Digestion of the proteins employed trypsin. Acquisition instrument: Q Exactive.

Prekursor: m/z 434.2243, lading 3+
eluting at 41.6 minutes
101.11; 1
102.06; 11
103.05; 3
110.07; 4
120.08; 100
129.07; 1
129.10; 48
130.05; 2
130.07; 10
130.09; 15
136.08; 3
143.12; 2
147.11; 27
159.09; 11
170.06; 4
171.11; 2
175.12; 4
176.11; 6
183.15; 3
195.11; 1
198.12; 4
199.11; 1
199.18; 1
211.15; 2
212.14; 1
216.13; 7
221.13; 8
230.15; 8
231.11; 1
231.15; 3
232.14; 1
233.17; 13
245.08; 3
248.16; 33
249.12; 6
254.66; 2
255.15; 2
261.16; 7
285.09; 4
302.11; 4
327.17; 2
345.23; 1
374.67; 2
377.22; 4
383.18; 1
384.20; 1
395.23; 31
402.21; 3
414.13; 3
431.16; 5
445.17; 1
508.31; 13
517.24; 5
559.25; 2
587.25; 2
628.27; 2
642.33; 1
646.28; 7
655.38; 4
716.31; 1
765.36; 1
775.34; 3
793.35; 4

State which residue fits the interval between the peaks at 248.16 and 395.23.
The match is phenylalanine (F): gap 147.07, residue mass 147.07.

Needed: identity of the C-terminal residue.
Lysine (K)

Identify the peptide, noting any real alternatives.
SKWDEFIFTK
Conf.: confident
Not ruled out: none

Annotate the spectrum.
101.11 (imm(K)), 102.06 (imm(E)), 120.08 (imm(F)), 129.10 (y1-H2O), 130.09 (y1-NH3), 147.11 (y1), 159.09 (imm(W)), 198.12 (b2-H2O), 199.11 (b2-NH3), 216.13 (b2), 221.13 (internal FT-CO), 230.15 (y2-H2O), 231.11 (internal FT-H2O), 233.17 (internal FI-CO), 245.08 (internal DE), 248.16 (y2), 249.12 (internal FT), 254.66 (y4^2), 261.16 (internal FI), 302.11 (internal WD), 377.22 (y3-H2O), 384.20 (b3-H2O), 395.23 (y3), 402.21 (b3), 431.16 (internal WDE), 508.31 (y4), 517.24 (b4), 559.25 (internal KWDE), 628.27 (b5-H2O), 646.28 (b5), 655.38 (y5), 765.36 (a6), 775.34 (b6-H2O), 793.35 (b6)

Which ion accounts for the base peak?
m/z 120.08 = imm(F); the immonium ion of phenylalanine.

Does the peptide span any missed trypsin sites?
No cut occurred after K2, so the count is 1.

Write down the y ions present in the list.
y1, y2, y3, y4 and y5.